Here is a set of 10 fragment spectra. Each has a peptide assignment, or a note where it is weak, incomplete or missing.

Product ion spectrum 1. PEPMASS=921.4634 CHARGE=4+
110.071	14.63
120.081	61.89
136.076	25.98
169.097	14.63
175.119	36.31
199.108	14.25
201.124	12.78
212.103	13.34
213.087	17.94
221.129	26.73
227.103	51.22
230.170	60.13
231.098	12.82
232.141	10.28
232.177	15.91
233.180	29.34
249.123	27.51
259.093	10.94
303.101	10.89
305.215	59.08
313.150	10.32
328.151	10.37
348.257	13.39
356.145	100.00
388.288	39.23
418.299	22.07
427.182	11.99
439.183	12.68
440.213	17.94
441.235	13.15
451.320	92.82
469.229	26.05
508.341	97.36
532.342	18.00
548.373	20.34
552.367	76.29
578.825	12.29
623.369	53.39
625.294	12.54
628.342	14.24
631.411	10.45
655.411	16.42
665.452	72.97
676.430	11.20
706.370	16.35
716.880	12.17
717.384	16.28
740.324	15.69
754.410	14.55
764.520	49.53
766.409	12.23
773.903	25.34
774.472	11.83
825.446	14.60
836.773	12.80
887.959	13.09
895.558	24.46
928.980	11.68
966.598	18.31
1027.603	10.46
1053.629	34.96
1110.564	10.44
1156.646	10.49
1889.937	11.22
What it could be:
* [+304.2071]-SRGFGFVTFENIDDAK[+304.2071]DAM[+15.9949]MAMN[+0.9840]GK[+304.2071] via the M+1 peak (prob. 0.85)
PTMs: a TMTpro tag on the N-terminus, a TMTpro tag on K16, oxidation on M19, deamidation on N23 and a TMTpro tag on K25; Calculated monoisotopic mass: 3680.8459 Da; Matched intensity: 32%
Fragment matches:
- 120.081: F immonium
- 305.215: tag ion
- 451.320: y1
- 508.341: y2
- 578.825: b8(2+)
- 623.369: y3
- 716.880: b10(2+)
- 717.384: b10(2+) 13C
- 754.410: y4
- 766.409: K[+304.2071]DAM[+15.9949] internal
- 773.903: b11(2+)
- 825.446: y5
- 836.773: b17(3+)
- 887.959: b13(2+)
- 1110.564: y8-CH4SO
- 1156.646: b8
- 1889.937: b14

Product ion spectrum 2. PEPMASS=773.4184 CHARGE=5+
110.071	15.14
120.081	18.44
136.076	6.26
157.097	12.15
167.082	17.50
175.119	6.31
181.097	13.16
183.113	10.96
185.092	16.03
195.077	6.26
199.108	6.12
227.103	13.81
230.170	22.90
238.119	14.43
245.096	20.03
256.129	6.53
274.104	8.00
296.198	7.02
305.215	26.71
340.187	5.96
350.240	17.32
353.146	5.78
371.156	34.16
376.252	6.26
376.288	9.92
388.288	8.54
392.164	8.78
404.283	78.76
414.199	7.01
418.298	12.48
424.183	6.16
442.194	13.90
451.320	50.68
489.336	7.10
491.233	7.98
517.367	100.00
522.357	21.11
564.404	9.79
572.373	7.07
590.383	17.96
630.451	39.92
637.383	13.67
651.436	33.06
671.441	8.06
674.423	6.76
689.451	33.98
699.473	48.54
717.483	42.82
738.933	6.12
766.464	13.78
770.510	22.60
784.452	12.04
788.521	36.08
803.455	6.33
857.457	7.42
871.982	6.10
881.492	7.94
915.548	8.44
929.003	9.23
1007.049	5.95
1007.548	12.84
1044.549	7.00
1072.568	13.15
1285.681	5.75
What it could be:
* [+304.2071]-VIISAPSADAPM[+15.9949]FVMGVNHEK[+304.2071]YDN[+0.9840]SLK[+304.2071] (prob. 0.90)
* [+304.2071]-VIISAPSADAPMFVM[+15.9949]GVNHEK[+304.2071]YDN[+0.9840]SLK[+304.2071] (prob. 0.10)
The fragments leave the site open.
PTMs: a TMTpro tag on the N-terminus, oxidation on M12, a TMTpro tag on K21, deamidation on N24 and a TMTpro tag on K27; Calculated monoisotopic mass: 3862.0467 Da; Precursor error: +2.3 ppm; Matched intensity: 72%
Fragment matches for the leading candidate:
- 110.071: H immonium
- 120.081: F immonium
- 136.076: Y immonium
- 157.097: GV internal
- 167.082: PS-H2O internal
- 185.092: PS internal
- 238.119: SAP-H2O internal
- 245.096: PM[+15.9949] internal
- 256.129: SAP internal
- 274.104: SAD internal
- 305.215: tag ion
- 371.156: PSAD internal
- 376.288: a1
- 392.164: PM[+15.9949]F internal
- 404.283: b1
- 442.194: PSADA internal
- 451.320: y1
- 491.233: PM[+15.9949]FV internal
- 517.367: b2
- 564.404: y2
- 630.451: b3
- 651.436: y3
- 699.473: b4-H2O
- 717.483: b4
- 738.933: y7(2+)
- 766.464: y4
- 770.510: b5-H2O
- 788.521: b5
- 803.455: y8(2+)
- 871.982: y9(2+)
- 881.492: y5
- 929.003: y10(2+)
- 1007.049: y12(2+)
- 1007.548: y12(2+) 13C
- 1044.549: y6
- 1072.568: y13(2+)

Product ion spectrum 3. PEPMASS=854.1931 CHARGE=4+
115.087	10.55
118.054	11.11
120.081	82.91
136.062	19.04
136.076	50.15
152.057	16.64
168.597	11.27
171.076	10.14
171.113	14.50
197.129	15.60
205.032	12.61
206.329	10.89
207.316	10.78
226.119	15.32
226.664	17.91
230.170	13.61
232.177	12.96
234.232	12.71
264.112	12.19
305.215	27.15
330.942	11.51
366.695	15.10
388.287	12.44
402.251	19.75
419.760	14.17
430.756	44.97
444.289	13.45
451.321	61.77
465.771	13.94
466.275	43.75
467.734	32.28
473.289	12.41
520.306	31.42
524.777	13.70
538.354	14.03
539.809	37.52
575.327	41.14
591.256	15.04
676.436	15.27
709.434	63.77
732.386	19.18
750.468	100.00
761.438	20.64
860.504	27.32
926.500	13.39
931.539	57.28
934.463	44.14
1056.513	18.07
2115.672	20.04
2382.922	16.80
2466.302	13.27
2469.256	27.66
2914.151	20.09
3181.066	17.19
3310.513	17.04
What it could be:
* [+304.2071]-SQPDMAIMAVNTFVK[+304.2071]DCEDPNPLIR via the M+1 peak (prob. 0.50)
* [+304.2071]-SQPDMAIMAVN[+0.9840]TFVK[+304.2071]DCEDPNPLIR (prob. 0.05)
A deamidated peptide is hard to tell from a heavier isotope of the unmodified one.
Fragment matches for the leading candidate:
- 120.081: F immonium
- 305.215: tag ion
- 520.306: b2
- 709.434: y6
- 732.386: b4
- 934.463: b6
- 1056.513: y9

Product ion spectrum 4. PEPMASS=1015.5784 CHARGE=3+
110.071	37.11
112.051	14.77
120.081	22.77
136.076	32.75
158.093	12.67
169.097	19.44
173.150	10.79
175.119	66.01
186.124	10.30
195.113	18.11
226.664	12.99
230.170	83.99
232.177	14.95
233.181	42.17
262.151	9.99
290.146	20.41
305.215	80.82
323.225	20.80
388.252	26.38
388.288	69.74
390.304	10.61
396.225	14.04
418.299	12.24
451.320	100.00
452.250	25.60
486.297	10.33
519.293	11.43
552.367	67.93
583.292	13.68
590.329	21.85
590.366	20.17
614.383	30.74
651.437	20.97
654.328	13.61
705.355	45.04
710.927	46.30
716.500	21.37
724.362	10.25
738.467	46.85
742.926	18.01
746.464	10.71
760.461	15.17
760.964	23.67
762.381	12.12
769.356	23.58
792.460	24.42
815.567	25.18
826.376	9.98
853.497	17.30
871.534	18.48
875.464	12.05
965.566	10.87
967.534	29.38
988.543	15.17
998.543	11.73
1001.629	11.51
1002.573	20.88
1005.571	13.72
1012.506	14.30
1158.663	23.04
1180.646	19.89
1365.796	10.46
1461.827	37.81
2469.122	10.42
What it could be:
* [+304.2071]-M[+15.9949]MAN[+0.9840]GILK[+304.2071]VPAINVNDSVTK[+304.2071] (prob. 0.98)
PTMs: a TMTpro tag on the N-terminus, oxidation on M1, deamidation on N4, a TMTpro tag on K8 and a TMTpro tag on K20; Calculated monoisotopic mass: 3043.7232 Da; Precursor error: -3.2 ppm; Matched intensity: 44%
Fragment matches:
- 305.215: tag ion
- 396.225: PAIN internal
- 451.320: y1
- 452.250: b1
- 519.293: b2-CH4SO
- 552.367: y2
- 583.292: b2
- 590.329: b3-CH4SO
- 651.437: y3
- 654.328: b3
- 705.355: b4-CH4SO
- 716.500: GILK[+304.2071] internal
- 738.467: y4
- 742.926: b8(2+)
- 762.381: b5-CH4SO
- 769.356: b4
- 792.460: b9(2+)
- 826.376: b5
- 853.497: y5
- 875.464: b6-CH4SO
- 967.534: y6
- 988.543: b7-CH4SO
- 1180.646: y8
- 1461.827: y11

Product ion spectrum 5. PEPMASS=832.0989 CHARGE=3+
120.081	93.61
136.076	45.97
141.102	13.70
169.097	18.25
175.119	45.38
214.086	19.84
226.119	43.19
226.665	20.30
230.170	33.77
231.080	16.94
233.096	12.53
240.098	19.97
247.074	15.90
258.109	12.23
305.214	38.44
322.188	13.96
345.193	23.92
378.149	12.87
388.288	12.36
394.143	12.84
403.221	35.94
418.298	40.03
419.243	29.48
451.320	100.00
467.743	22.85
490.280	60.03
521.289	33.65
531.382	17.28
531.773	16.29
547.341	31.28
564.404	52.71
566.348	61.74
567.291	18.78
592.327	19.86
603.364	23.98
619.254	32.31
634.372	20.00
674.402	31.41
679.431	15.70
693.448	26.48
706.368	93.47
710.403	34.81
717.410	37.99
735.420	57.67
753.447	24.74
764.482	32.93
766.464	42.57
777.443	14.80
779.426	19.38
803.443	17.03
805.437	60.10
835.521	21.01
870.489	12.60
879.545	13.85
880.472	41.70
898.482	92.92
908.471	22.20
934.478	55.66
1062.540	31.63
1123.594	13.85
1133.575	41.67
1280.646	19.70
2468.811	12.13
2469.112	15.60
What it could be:
* [+304.2071]-N[+0.9840]ATNVEQAFMTM[+15.9949]AAEIK[+304.2071] (prob. 0.75)
* [+304.2071]-N[+0.9840]ATNVEQAFM[+15.9949]TMAAEIK[+304.2071] (prob. 0.25)
The fragments leave the site open.
Fragment matches for the leading candidate:
- 120.081: F immonium
- 305.214: tag ion
- 451.320: y1
- 564.404: y2
- 592.327: b3
- 693.448: y3
- 706.368: b4
- 764.482: y4
- 777.443: a5
- 805.437: b5
- 835.521: y5
- 934.478: b6
- 1062.540: b7
- 1133.575: b8
- 1280.646: b9

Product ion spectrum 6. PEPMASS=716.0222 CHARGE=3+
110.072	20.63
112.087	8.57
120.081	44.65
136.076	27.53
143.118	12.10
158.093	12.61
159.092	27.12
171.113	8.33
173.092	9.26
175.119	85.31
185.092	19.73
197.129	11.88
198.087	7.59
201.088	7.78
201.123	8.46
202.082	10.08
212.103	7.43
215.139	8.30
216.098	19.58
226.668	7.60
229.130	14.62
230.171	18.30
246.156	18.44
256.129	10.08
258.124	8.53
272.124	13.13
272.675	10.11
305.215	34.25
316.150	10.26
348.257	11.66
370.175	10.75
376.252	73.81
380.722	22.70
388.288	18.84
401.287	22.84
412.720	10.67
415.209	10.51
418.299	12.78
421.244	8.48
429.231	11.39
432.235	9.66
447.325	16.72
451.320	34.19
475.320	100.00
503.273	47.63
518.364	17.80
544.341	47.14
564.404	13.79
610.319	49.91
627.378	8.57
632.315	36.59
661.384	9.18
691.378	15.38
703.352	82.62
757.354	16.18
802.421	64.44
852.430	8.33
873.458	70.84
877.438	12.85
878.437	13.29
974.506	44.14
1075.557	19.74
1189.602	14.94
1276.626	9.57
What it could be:
* [+304.2071]-AVC[+31.9898]M[+15.9949]LSNTTAVAEAWAR (prob. 0.90)
PTMs: a TMTpro tag on the N-terminus, dioxidation on C3 and oxidation on M4; Calculated monoisotopic mass: 2145.0519 Da; Precursor error: -3.3 ppm; Matched intensity: 67%
Fragment matches:
- 112.087: R-NH3 immonium
- 143.118: AV-CO internal
- 158.093: y1-NH3
- 159.092: W immonium
- 171.113: AV internal
- 173.092: TA internal
- 175.119: y1
- 198.087: NT-H2O internal
- 201.088: AE internal
- 201.123: LS internal
- 202.082: SN internal
- 216.098: NT internal
- 229.130: y2-NH3
- 246.156: y2
- 258.124: AW internal
- 272.124: AEA internal
- 305.215: tag ion
- 348.257: a1
- 376.252: b1
- 415.209: y3-NH3
- 432.235: y3
- 447.325: a2
- 475.320: b2
- 503.273: y4
- 610.319: b3
- 632.315: y5
- 703.352: y6
- 757.354: b4
- 802.421: y7
- 852.430: b5-H2O
- 873.458: y8
- 974.506: y9
- 1075.557: y10
- 1189.602: y11
- 1276.626: y12

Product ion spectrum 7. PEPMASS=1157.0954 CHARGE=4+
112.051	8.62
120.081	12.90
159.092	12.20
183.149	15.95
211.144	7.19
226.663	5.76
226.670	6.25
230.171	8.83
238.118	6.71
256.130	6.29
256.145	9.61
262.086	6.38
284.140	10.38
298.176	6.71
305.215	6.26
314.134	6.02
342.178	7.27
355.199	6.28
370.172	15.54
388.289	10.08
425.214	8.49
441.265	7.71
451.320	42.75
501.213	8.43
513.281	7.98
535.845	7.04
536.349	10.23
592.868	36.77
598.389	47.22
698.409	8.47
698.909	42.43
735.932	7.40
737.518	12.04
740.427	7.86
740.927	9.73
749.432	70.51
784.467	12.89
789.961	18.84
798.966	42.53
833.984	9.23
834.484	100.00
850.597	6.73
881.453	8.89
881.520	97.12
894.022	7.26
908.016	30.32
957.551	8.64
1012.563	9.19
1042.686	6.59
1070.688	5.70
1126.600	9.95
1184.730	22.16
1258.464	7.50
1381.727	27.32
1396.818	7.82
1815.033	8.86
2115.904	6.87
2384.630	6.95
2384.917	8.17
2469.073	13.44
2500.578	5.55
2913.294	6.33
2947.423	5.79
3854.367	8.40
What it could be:
* [+304.2071]-K[+304.2071]IGYNPDTVAFVPISGWN[+0.9840]GDNM[+15.9949]LEPSANMPWFK[+304.2071] (prob. 0.60)
* [+304.2071]-K[+304.2071]IGYNPDTVAFVPISGWNGDNM[+15.9949]LEPSANMPWFK[+304.2071] via the M+1 peak (prob. 0.15)
* [+304.2071]-K[+304.2071]IGYNPDTVAFVPISGWNGDN[+0.9840]M[+15.9949]LEPSANMPWFK[+304.2071] (prob. 0.10)
A deamidated peptide is hard to tell from a heavier isotope of the unmodified one.
Fragment matches for the leading candidate:
- 120.081: F immonium
- 159.092: W immonium
- 183.149: PI-CO internal
- 211.144: PI internal
- 238.118: PSA-H2O internal
- 256.130: PSA internal
- 256.145: PW-CO internal
- 262.086: NM[+15.9949] internal
- 284.140: PW internal
- 298.176: PIS internal
- 305.215: tag ion
- 314.134: PDT internal
- 355.199: PISG internal
- 370.172: PSAN internal
- 441.265: y4(2+)
- 451.320: y1
- 501.213: PSANM internal
- 535.845: b4(2+)
- 592.868: b5(2+)
- 598.389: y2
- 698.909: b7(2+)
- 737.518: b1
- 740.427: b8-H2O(2+)
- 740.927: b8-H2O(2+) 13C
- 749.432: b8(2+)
- 784.467: y3
- 789.961: b9-H2O(2+)
- 798.966: b9(2+)
- 834.484: b10(2+)
- 850.597: b2
- 881.520: y4
- 908.016: b11(2+)
- 957.551: b12(2+)
- 1012.563: y5
- 1042.686: a4
- 1070.688: b4
- 1126.600: y6
- 1184.730: b5
- 1381.727: y9
- 1396.818: b7
- 1815.033: b11

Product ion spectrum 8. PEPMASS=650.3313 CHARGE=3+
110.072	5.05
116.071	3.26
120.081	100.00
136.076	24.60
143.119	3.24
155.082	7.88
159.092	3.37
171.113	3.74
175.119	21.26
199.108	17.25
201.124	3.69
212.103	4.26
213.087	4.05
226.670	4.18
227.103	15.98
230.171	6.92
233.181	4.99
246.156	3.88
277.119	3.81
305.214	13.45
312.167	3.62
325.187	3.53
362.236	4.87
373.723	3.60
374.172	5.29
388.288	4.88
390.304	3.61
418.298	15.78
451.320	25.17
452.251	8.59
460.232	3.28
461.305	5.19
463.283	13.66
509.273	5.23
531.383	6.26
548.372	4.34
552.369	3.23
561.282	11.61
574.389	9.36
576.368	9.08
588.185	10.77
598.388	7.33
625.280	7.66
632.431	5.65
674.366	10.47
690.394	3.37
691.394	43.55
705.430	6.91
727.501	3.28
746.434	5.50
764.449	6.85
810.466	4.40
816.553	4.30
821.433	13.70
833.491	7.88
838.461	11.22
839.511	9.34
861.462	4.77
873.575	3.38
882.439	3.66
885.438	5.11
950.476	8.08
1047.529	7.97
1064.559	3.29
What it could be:
* [+304.2071]-GTIDFPEFLTM[+15.9949]MAR (prob. 0.50)
* [+304.2071]-GTIDFPEFLTMM[+15.9949]AR (prob. 0.50)
The fragments leave the site open.
Fragment matches for the leading candidate:
- 120.081: F immonium
- 175.119: y1
- 246.156: y2
- 305.214: tag ion
- 362.236: b1
- 374.172: FPE internal
- 460.232: y4-CH4SO
- 463.283: b2
- 548.372: a3
- 561.282: y5-CH4SO
- 576.368: b3
- 625.280: y5
- 674.366: y6-CH4SO
- 691.394: b4
- 810.466: a5
- 821.433: y7-CH4SO
- 838.461: b5
- 885.438: y7
- 950.476: y8-CH4SO
- 1047.529: y9-CH4SO
- 1064.559: b7

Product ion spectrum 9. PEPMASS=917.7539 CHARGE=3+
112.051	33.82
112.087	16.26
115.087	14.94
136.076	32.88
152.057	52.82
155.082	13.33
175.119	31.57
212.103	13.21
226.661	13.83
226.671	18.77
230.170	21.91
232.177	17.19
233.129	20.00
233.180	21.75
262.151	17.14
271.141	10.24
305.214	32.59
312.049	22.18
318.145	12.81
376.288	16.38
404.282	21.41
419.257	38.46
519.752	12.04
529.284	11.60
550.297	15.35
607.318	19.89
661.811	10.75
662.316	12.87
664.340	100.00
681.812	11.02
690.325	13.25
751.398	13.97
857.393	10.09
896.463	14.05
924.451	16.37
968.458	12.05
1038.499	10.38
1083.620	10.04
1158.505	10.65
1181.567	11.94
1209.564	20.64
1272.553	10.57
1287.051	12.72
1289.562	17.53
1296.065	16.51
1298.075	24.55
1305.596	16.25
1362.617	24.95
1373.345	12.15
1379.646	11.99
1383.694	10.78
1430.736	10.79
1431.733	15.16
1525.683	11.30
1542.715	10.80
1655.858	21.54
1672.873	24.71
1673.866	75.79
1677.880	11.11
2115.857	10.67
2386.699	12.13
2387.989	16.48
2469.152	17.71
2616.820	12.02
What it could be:
* [+304.2071]-NMGGPYGGGNYGPGGSGGSGGYGGR[+14.0157]SR (prob. 0.40)
Fragment matches:
- 112.087: R-NH3 immonium
- 136.076: Y immonium
- 175.119: y1
- 212.103: GGP internal
- 262.151: y2
- 305.214: tag ion
- 318.145: GPY internal
- 419.257: b1
- 529.284: y5-NH3
- 550.297: b2
- 607.318: b3
- 661.811: y15(2+)
- 662.316: y15(2+) 13C
- 664.340: b4
- 681.812: y16-NH3(2+)
- 690.325: y16(2+)
- 857.393: y19(2+)
- 896.463: a6
- 924.451: b6
- 1038.499: b8
- 1158.505: y26-NH3(2+)
- 1181.567: a10
- 1209.564: b10
- 1305.596: y15-NH3
- 1362.617: y16-NH3
- 1379.646: y16
- 1525.683: y17-NH3
- 1542.715: y17

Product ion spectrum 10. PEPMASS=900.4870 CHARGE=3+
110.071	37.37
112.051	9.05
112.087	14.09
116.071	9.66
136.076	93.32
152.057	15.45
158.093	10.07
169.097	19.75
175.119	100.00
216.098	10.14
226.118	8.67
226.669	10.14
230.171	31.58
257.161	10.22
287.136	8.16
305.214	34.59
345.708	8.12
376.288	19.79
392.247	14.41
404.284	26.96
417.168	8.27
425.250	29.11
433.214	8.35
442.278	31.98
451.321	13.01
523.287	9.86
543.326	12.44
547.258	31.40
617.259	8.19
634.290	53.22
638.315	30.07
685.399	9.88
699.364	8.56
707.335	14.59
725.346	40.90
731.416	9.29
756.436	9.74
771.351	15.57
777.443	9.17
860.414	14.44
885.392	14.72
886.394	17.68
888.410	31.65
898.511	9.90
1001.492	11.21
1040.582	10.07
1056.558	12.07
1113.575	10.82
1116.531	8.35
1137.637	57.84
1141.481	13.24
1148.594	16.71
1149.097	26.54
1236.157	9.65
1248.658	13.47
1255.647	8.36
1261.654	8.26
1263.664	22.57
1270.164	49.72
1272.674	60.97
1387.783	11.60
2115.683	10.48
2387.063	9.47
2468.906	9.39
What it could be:
* [+304.2071]-VANTSTQTMGPR[+14.0157]PAAAAAAATPAVR (prob. 0.40)
Fragment matches:
- 112.087: R-NH3 immonium
- 158.093: y1-NH3
- 175.119: y1
- 257.161: y2-NH3
- 287.136: ANT internal
- 305.214: tag ion
- 376.288: a1
- 404.284: b1
- 425.250: y4-NH3
- 442.278: y4
- 543.326: y5
- 685.399: y7
- 731.416: y16(2+)
- 756.436: y8
- 777.443: b5
- 898.511: y10
- 1040.582: y12
- 1137.637: y13
- 1148.594: y24(2+)
- 1149.097: y24(2+) 13C
- 1387.783: y15-NH3

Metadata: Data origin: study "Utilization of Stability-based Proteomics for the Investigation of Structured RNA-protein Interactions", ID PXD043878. Sampled organism(s): Homo sapiens. Sample conditions: strain: LNCaP; material: nuclear lysate. Digestion protease: trypsin. Tandem mass spectra were obtained on Orbitrap Exploris 480 by means of HCD fragmentation.